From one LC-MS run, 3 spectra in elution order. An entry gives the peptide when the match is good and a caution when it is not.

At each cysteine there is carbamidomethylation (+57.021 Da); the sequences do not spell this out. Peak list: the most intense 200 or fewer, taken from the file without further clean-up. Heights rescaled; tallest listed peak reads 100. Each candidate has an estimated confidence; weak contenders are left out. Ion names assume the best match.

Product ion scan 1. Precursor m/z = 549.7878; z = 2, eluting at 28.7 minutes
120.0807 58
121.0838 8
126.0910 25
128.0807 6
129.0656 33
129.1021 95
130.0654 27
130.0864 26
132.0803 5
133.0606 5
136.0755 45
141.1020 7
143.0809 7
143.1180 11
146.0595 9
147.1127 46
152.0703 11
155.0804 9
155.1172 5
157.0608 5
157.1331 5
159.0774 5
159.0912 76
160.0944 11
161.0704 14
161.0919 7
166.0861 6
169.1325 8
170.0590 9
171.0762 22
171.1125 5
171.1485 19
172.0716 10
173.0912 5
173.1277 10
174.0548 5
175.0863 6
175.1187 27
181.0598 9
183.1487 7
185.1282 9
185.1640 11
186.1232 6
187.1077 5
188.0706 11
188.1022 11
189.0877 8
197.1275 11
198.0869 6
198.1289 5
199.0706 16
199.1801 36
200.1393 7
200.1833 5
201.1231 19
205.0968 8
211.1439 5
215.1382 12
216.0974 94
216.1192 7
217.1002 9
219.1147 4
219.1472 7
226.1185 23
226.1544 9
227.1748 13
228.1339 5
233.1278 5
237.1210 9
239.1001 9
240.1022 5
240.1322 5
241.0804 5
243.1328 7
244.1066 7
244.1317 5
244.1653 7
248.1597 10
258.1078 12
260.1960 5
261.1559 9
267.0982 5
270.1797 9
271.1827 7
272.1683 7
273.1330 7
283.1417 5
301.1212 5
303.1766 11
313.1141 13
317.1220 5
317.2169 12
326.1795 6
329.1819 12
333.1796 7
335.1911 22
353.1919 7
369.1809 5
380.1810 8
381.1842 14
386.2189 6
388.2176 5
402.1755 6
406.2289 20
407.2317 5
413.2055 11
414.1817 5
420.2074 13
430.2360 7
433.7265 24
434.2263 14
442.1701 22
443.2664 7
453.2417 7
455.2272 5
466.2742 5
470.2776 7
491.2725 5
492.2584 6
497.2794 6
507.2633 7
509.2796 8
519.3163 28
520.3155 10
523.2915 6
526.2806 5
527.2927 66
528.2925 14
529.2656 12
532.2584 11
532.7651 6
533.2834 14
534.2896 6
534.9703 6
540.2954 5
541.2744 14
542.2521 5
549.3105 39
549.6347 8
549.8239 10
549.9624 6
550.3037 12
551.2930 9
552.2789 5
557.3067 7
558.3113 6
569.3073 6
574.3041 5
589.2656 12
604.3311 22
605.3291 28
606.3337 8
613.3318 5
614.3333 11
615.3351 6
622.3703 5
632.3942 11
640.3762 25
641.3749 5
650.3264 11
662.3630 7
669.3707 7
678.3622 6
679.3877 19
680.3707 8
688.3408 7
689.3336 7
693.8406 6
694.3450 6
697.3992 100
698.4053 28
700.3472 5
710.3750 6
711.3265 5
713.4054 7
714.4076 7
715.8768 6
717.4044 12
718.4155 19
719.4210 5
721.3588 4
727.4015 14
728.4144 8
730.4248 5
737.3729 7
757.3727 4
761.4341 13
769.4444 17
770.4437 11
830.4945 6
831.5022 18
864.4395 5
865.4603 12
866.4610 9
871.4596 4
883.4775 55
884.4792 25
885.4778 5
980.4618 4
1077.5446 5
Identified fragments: y1-H2O 129.1021, y1-NH3 130.0864, y1 147.1127, imm(W) 159.0912, imm(W) 13C 160.0944, a2 188.1022, b2-H2O 198.0869, b2-NH3 199.0706, b2 216.0974, b2 13C 217.1002, internal-GIG 228.1339, y2 260.1960, y3 317.2169, internal-GIGH[Oxidation] 381.1842, b3 402.1755, y8-NH3²⁺ 433.7265, y8-NH3²⁺ 13C 434.2263, b4-NH3 442.1701, y4-NH3 453.2417, y5 527.2927, y5 13C 528.2925, p-NH3²⁺ 541.2744, y6 640.3762, y6 13C 641.3749, y7-NH3 680.3707, y7 697.3992, y7 13C 698.4053, y8 883.4775, y8 13C 884.4792, y8 13C2 885.4778
Sequences that fit:
  TNWGIGH[Oxidation]GIK, probability 75%
  something else, probability 25%
Measured neutral mass: 1097.561 Da

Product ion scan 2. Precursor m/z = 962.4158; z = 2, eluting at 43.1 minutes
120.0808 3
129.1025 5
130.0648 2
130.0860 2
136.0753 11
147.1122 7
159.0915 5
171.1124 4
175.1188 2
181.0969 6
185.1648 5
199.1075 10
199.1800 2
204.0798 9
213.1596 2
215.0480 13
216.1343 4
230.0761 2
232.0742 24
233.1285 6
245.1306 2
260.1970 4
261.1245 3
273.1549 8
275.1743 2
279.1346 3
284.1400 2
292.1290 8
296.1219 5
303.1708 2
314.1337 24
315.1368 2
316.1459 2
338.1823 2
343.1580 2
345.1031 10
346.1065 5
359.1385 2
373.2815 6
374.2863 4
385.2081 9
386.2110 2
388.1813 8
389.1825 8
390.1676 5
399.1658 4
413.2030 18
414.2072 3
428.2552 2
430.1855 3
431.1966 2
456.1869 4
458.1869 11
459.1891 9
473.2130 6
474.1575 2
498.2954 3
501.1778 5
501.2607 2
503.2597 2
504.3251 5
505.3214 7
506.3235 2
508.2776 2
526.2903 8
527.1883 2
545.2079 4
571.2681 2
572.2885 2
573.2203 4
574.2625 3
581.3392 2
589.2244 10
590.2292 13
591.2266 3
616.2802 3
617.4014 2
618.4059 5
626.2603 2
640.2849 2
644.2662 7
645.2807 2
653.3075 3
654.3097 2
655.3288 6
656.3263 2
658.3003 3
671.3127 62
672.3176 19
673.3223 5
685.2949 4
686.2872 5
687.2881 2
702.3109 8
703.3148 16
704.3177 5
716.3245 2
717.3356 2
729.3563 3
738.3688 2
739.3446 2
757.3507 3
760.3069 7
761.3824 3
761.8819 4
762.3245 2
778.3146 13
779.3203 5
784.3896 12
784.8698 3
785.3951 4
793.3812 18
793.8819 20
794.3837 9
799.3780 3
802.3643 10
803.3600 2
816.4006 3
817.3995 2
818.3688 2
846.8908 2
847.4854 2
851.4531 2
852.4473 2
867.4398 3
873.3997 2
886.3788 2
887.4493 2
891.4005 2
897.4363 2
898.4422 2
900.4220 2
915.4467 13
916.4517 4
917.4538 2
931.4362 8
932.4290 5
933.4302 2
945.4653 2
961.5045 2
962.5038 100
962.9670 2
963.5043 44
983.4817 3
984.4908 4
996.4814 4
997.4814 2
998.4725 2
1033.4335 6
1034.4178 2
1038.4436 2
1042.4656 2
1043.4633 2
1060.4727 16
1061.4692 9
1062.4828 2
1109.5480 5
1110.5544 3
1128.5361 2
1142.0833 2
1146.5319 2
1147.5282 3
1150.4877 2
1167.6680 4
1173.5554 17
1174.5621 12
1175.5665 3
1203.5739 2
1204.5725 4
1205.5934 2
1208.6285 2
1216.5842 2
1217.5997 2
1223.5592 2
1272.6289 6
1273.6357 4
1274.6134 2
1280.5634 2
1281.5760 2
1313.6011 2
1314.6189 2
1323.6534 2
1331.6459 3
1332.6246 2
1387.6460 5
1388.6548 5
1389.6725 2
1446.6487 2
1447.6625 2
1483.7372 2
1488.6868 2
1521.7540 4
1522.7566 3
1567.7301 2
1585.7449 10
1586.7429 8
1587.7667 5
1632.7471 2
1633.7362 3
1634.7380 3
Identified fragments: y1-H2O 129.1025, y1-NH3 130.0860, y1 147.1122, imm(W) 159.0915, a2 204.0798, b2 232.0742, b5-H2O 527.1883, b5 545.2079, b6-H2O 626.2603, b6 644.2662, a7 729.3563, b7-H2O 739.3446, b7 757.3507, y6-H2O 760.3069, y6 778.3146, y6 13C 779.3203, y14²⁺ 846.8908, y7-H2O 873.3997, b8 886.3788, y7 891.4005, b9 1033.4335, y8 1038.4436, b10 1146.5319, b10 13C 1147.5282, y10 1280.5634, y10 13C 1281.5760
Sequences that fit:
  ACPTDVLEM[Oxidation]IPW[Oxidation]DGCK, probability 30%
  ACPTDVLEM[Oxidation]IP[Oxidation]WDGCK, probability 5%
  something else, probability 65%
The fragments leave the site open.
Measured neutral mass: 1922.817 Da

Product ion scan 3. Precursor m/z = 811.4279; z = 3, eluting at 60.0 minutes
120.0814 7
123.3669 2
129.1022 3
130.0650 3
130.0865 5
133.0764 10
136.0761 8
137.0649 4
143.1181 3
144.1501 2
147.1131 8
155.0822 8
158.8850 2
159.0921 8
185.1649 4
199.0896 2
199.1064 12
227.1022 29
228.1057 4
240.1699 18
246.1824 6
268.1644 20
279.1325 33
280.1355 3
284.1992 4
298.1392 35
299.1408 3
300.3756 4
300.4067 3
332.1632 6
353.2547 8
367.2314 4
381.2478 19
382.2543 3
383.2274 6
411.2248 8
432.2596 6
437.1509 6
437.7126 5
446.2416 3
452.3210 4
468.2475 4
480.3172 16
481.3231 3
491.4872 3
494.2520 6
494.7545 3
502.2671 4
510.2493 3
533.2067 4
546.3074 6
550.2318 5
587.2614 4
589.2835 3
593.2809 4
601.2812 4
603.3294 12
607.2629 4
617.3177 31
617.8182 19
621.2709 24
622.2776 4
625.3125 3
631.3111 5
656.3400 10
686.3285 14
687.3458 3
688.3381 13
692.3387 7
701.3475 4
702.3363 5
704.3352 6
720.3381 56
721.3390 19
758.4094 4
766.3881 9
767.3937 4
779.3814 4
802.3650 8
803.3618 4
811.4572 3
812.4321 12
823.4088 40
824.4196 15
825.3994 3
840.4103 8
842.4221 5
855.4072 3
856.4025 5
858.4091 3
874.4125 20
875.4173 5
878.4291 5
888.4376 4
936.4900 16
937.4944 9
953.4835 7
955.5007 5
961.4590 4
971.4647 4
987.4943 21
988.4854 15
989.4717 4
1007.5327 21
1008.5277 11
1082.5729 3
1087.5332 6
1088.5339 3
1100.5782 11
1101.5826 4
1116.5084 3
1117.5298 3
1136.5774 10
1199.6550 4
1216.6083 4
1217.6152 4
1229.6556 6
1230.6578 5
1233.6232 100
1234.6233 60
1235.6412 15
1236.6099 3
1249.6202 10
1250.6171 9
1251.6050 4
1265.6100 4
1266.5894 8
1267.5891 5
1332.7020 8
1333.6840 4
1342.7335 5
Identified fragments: y1-H2O 129.1022, y1-NH3 130.0865, imm(Y) 136.0761, y1 147.1131, internal-PG 155.0822, imm(W) 159.0921, internal-PE-CO 199.1064, internal-PE 227.1022, internal-PE 13C 228.1057, y2 246.1824, internal-AVP 268.1644, internal-LAV 284.1992, internal-PEA 298.1392, internal-PEA 13C 299.1408, internal-AM[Oxidation]L 332.1632, internal-VPGI 367.2314, internal-LAVP 381.2478, internal-LAVP 13C 382.2543, internal-PEAL 411.2248, y3 432.2596, b3 437.1509, internal-PEALG 468.2475, internal-PGILV 480.3172, internal-PGILV 13C 481.3231, y4 546.3074, b4 550.2318, y5 603.3294, y11²⁺ 617.3177, y11²⁺ 13C 617.8182, b5 621.2709, b5 13C 622.2776, internal-PEALGY 631.3111, b6-CH4SO 656.3400, b6-H2O 702.3363, b6 720.3381, b6 13C 721.3390, y6 766.3881, y6 13C 767.3937, y7 823.4088, y7 13C 824.4196, b8-H2O 856.4025, b8 874.4125, b8 13C 875.4173, y8 936.4900, y8 13C 937.4944, b9 987.4943, y9 1007.5327, y9 13C 1008.5277, b10-H2O 1082.5729, b10 1100.5782, b10 13C 1101.5826, y10 1136.5774, b11 1199.6550, y11-NH3 1216.6083, y11-NH3 13C 1217.6152, y11 1233.6232, y11 13C 1234.6233, y12 1332.7020
Sequences that fit:
  W[Dioxidation]AM[Oxidation]LAVPGILVPEALGYGNWVK, probability 85%
  something else, probability 15%
Theoretical neutral mass: 2431.2610 Da
Mass error: +0.4 ppm
Share of listed intensity explained: 66%
Measured neutral mass: 2431.262 Da
Residues the ladder does not order: W1-M3, P7-G8

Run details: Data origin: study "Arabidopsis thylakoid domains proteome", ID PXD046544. The sample was obtained from Arabidopsis thaliana. Thylakoids from rosettes solubilised with digitonin, fractions pelleted by differential centrifugation; short SDS-PAGE, in-gel trypsin digestion; C18 nanoLC 60 min gradient, Q Exactive HF data-dependent MS/MS, iRT peptides spiked. The proteins had been digested by trypsin. The fragments were produced by HCD.